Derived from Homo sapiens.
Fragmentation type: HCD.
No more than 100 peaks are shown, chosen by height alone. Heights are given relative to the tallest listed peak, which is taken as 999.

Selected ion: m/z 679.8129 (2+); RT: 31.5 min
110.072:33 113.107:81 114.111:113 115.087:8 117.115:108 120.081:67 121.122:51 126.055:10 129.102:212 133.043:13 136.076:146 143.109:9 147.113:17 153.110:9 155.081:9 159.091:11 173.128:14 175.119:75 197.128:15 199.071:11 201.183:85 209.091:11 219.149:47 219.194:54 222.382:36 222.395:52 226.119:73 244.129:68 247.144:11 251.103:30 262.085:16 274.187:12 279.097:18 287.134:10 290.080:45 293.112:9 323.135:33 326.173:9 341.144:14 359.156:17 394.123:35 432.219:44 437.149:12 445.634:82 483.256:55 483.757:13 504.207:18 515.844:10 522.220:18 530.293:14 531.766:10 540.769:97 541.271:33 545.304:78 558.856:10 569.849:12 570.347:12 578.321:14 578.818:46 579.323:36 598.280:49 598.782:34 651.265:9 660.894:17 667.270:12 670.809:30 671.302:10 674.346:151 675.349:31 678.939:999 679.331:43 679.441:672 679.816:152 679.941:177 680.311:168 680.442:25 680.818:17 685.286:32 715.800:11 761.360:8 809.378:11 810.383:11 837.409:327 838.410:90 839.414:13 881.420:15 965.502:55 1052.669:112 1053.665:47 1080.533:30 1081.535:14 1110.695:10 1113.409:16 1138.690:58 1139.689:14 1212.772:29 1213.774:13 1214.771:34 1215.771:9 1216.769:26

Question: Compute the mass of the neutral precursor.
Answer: 1357.611 Da, which is the difference m/z − 1.00728 multiplied by 2.

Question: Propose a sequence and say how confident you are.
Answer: YDDKYEIQER, secure, 99%

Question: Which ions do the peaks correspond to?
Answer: 136.076 imm. Y; 175.119 y1; 251.103 a2; 279.097 b2; 287.134 y2-NH3; 359.156 internal DDK; 394.123 b3; 432.219 y3; 483.256 y7^2+; 483.757 y7^2+ iso1; 504.207 b4-H2O; 522.220 b4; 531.766 y8-H2O^2+; 540.769 y8^2+; 541.271 y8^2+ iso1; 545.304 y4; 598.280 y9^2+; 598.782 y9^2+ iso1; 667.270 b5-H2O; 670.809 precursor-H2O^2+; 671.302 precursor-NH3^2+; 674.346 y5; 675.349 y5 iso1; 679.816 precursor^2+; 685.286 b5; 837.409 y6; 838.410 y6 iso1; 839.414 y6 iso2; 965.502 y7; 1080.533 y8; 1081.535 y8 iso1

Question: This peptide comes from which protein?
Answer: Zinc finger CCHC domain-containing protein 7 (ZCCHC7, Q8N3Z6), residues 381 to 390.

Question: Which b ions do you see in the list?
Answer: b2, b3, b4 and b5.